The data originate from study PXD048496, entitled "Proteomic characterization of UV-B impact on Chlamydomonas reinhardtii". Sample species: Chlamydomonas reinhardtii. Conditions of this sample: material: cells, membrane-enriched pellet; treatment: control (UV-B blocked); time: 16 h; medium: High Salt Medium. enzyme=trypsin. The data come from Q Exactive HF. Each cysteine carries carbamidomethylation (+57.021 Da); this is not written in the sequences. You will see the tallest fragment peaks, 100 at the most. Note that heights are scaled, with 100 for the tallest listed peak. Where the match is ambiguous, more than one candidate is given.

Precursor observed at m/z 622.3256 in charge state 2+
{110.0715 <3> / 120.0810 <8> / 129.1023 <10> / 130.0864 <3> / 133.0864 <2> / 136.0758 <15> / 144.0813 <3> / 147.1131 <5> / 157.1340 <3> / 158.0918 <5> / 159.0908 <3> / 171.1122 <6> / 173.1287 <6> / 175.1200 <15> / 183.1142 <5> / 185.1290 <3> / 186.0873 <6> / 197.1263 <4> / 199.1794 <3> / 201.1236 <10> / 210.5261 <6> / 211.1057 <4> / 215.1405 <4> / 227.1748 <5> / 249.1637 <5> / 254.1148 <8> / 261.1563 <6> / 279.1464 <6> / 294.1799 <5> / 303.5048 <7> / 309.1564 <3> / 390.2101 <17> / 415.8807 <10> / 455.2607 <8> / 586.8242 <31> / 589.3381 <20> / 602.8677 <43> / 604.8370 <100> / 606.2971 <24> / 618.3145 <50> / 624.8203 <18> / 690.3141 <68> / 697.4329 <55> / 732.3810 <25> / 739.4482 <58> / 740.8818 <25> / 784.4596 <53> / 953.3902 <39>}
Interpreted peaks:
147.11	y1
261.16	y2
455.26	y4
618.31	b6
732.38	b8
129.10	y1-H2O
130.09	y1-NH3
120.08	immonium F
Match: KFEAAAGGGPPNK 90%
Modified residues: none
Formula: C55H86N16O17
Monoisotopic mass: 1242.6357 Da
Mass error: +0.8 ppm
Matched intensity: 14%
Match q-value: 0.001
Neutral mass: 1242.637 Da